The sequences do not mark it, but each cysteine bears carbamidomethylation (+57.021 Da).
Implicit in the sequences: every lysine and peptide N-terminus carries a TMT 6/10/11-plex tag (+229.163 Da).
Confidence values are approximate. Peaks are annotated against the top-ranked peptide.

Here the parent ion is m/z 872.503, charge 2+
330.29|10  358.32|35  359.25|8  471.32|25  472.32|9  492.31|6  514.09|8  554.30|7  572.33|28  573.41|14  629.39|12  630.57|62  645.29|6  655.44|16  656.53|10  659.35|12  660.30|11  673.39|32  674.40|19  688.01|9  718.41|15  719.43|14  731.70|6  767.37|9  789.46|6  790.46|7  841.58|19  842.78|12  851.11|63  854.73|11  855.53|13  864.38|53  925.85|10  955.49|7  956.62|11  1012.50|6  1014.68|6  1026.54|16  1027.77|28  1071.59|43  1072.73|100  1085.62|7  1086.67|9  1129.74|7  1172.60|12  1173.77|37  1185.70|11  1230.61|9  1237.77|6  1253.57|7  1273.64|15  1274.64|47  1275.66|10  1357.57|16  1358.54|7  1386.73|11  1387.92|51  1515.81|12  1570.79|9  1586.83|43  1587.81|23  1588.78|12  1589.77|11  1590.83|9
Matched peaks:
ion	m/z
a1	330.29
b1	358.32
b1 13C	359.25
b2	471.32
b2 13C	472.32
b3-18	554.30
b3	572.33
b3 13C	573.41
a4	645.29
b4-18	655.44
b4	673.39
y6	718.41
y7	789.46
b6	841.58
b6 13C	842.78
p-17^2	864.38
b7	955.49
b8	1026.54
y10	1071.59
y11	1172.60
y12	1273.64
y13	1386.73
Proposed peptide: QLTTPANAPIGLYR (99%)
Modified residues: only the fixed ones
Formula: C76[13C]4H131N20[15N]O22
Cleavages seen: 7 of 13
Species: Homo sapiens
Precursor neutral mass: 1742.991 Da
Peptide ends: one end was not made by the enzyme

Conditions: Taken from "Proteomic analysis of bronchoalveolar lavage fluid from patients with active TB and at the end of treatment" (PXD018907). Organism of origin: Homo sapiens. Sample conditions: material: bronchoalveolar lavage fluid supernatant; mixed groups: active TB pretreatment and end of treatment in one TMT set; extract: albumin and IgG depleted, C18 StageTip fractionated peptides; fraction: fraction 6. The proteins had been digested by trypsin. The peptide ions were fragmented by CID; the mass spectrometer was Orbitrap Fusion Lumos. Fragments were measured at unit resolution, so match them within 0.5 m/z.